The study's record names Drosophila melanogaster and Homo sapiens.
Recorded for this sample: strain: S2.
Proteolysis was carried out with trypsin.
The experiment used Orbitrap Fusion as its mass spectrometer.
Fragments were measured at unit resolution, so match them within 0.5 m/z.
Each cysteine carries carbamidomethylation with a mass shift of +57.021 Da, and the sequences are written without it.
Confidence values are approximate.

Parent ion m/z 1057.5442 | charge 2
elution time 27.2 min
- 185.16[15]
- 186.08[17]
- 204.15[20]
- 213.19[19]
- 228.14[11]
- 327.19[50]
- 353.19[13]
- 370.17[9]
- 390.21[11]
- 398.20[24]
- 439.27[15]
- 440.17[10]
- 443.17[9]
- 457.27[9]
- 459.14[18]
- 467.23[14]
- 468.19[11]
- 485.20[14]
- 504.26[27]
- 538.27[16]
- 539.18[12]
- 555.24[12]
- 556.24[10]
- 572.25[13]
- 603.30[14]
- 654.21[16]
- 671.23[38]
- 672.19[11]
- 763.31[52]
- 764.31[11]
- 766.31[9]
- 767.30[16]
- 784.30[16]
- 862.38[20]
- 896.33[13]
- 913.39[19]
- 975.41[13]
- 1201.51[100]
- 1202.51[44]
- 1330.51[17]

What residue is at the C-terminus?
K = lysine.

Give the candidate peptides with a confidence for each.
VLNASADIEPELVCVNSVGK
Confidence: 99%
Not ruled out: n/a

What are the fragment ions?
185.16  a2
186.08  y2-18
204.15  y2
213.19  b2
327.19  b3
370.17  a4
390.21  y4
398.20  b4
457.27  a5
467.23  b5-18
485.20  b5
504.26  y5
538.27  b6-18
556.24  b6
603.30  y6
654.21  b7-17
671.23  b7
672.19  b7 13C
763.31  y7
764.31  y7 13C
766.31  b8-18
767.30  b8-17
784.30  b8
862.38  y8
896.33  b9-17
913.39  b9
975.41  y9
1201.51  y11
1202.51  y11 13C
1330.51  y12

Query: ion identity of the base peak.
m/z 1201.51 is labelled y11, which refers to the last 11 residues (PELVCVNSVGK), charge 1+.

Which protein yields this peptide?
Exosome complex component RRP40 (Rrp40, Q8IPX7, Drosophila melanogaster), residues 122 to 141.

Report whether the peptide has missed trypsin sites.
It has none.

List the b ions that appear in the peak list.
b2, b3, b4, b5, b6, b7, b8 and b9.